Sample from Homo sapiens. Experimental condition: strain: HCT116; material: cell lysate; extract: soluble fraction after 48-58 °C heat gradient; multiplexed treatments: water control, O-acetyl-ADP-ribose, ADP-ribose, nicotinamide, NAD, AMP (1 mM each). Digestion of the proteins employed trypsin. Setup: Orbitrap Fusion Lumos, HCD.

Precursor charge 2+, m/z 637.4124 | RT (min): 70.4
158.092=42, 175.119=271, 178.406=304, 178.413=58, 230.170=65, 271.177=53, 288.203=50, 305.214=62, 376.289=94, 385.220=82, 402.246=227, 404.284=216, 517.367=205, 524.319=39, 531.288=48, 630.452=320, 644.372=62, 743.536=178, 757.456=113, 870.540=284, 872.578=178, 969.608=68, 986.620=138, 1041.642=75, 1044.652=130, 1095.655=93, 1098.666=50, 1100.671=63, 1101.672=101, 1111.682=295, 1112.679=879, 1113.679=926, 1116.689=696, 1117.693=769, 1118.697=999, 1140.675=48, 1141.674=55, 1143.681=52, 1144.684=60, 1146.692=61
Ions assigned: 175.119: y(1); 288.203: y(2); 402.246: y(3); 531.288: y(4); 644.372: y(5); 757.456: y(6); 870.540: y(7); 404.284: b(1); 517.367: b(2); 630.452: b(3); 743.536: b(4); 872.578: b(5); 986.620: b(6); 158.092: y(1)-NH3; 271.177: y(2)-NH3; 385.220: y(3)-NH3; 376.289: a(1); 305.214: cleaved tag
Rank 1: (tmtpro)-VILLENLR
Match confidence: very strong, 99%
Mods: a TMTpro tag on the N-terminus; Calculated monoisotopic mass: 1272.8090 Da; Precursor mass error: +1.0 ppm; Intensity explained: 31%; Bond coverage: 7 of 7; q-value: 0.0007; Precursor neutral mass: 1272.810 Da; Cleavage: one end was not made by the enzyme